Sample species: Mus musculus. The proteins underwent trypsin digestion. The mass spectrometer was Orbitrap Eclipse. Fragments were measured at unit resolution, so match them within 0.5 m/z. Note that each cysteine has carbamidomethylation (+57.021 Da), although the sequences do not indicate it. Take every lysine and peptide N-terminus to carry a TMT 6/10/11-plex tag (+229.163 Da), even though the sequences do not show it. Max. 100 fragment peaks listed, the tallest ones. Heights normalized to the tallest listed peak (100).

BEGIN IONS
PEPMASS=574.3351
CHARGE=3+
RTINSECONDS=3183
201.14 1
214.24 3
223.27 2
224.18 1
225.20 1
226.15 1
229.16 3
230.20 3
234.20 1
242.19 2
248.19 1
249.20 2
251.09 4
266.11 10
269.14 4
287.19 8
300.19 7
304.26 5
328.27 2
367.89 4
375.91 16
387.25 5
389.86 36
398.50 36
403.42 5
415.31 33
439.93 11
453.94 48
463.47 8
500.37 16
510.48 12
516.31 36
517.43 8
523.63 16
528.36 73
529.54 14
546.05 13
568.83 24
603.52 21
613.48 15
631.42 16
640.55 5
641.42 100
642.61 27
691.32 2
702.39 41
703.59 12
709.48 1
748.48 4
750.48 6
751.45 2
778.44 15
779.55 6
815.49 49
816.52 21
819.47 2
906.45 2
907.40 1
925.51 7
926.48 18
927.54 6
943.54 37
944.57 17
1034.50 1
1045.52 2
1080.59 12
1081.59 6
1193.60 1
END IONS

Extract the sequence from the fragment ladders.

Precursor m/z 574.3351, charge 3+, neutral mass 1719.983 Da.

y series read C-terminus first; origin at water plus a proton (19.018):
y2 304.26: +285.24 = a gap that could be E + R, or V + W
y4 516.31: +212.05 = a gap that could be D + P, or L/I + V
y5 631.42: +115.11 = D
y6 702.39: +70.97 = A
y7 815.49: +113.10 = L/I
y8 943.54: +128.05 = Q
y9 1080.59: +137.05 = H
y10 1193.60: +113.01 = L/I
How far from the last y ion to MH+? 527.39 = an open gap

Beginning at a proton (1.007), read the b ions from the N-terminus:
b1 287.19: +286.18 = G with the terminal +229.16
b2 415.31: +128.12 = Q
b3 528.36: +113.05 = L/I
b4 641.42: +113.06 = L/I
b5 778.44: +137.02 = H

The steps fix GQLLHQLAD[gap 212.05][gap 285.24], where a mass stands for residues that they leave open. Each L may be isoleucine.

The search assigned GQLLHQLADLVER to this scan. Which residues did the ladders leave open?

LV accounts for the 212.05 gap (calc. 212.152).
ER accounts for the 285.24 gap (calc. 285.144).
The peptide's calculated mass is 1719.983 Da.

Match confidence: almost certain
Fragment matches: {"y2": 304.26, "y4": 516.31, "y5": 631.42, "y6": 702.39, "y7": 815.49, "y8": 943.54, "y9": 1080.59, "y10": 1193.60, "y10^3": 398.50, "b1": 287.19, "b2": 415.31, "b3": 528.36, "b4": 641.42, "b5": 778.44, "b5^2": 389.86, "b6^2": 453.94, "b7^2": 510.48, "b8^2": 546.05, "b9^2": 603.52, "y8-18": 925.51, "y8-17": 926.48, "y8-18^2": 463.47, "a2": 387.25, "a3": 500.37, "a4": 613.48, "a5": 750.48, "y4+i": 517.43, "b3+i": 529.54, "b4+i": 642.61, "b5+i": 779.55, "y7+i": 816.52, "y8-17+i": 927.54, "y8+i": 944.57, "y9+i": 1081.59}